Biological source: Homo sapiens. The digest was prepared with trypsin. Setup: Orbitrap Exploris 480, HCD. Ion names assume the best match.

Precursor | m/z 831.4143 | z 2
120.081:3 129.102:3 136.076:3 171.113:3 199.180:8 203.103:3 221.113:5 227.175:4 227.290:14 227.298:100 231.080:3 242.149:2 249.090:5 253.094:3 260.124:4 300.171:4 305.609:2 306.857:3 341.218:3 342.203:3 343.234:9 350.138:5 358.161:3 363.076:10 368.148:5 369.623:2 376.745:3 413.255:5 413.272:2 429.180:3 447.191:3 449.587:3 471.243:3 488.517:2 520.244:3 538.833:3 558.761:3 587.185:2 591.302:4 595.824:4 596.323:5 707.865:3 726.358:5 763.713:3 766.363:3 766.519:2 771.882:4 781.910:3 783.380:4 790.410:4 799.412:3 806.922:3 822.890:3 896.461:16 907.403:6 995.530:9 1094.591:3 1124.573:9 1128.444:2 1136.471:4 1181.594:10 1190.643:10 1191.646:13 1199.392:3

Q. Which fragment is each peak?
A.
221.113,y2 +TT
368.148,y3 +M[Oxidation]
766.363,y7
726.358,b6
783.380,b7 +G
896.461,b8 +I
995.530,b9 +V
1124.573,b10 +E
1181.594,b11 +G
591.302,b11^2
771.882,b14^2 +LM[Oxidation]T
203.103,y2-18
350.138,y3-18
520.244,y5-18
799.412,prec-64^2
342.203,internal IVE
447.191,internal EGLM[Oxidation]
120.081,imm(F)

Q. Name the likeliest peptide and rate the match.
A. VIHDNFGIVEGLM[Oxidation]TT
Conf.: 0.99
Not ruled out: -

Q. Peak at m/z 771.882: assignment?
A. The m/z 771.882 peak is b14^2, meaning the first 14 residues (VIHDNFGIVEGLMT), charge 2+.

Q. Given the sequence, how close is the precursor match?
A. The m/z calculates to 831.4138, so the error is +0.6 ppm.

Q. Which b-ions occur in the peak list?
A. b6, b7, b8, b9, b10, b11 and b14.

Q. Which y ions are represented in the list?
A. y2, y3 and y7.